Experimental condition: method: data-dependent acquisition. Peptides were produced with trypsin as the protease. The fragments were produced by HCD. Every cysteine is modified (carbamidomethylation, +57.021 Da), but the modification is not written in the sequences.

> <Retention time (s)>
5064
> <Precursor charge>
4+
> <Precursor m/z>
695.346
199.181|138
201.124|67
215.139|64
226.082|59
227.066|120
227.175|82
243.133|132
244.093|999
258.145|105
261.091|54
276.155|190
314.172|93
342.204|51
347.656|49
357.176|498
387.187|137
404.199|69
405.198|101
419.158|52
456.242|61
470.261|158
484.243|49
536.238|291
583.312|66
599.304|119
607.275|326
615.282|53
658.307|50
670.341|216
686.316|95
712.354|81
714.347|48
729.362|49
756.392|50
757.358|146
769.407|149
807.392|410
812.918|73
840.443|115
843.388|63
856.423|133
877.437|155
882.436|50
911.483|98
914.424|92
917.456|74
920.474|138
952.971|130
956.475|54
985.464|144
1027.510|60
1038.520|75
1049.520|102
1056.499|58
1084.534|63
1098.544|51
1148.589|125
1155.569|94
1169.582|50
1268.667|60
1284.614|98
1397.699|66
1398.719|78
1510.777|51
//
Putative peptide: not identified
Precursor neutral mass: 2777.355 Da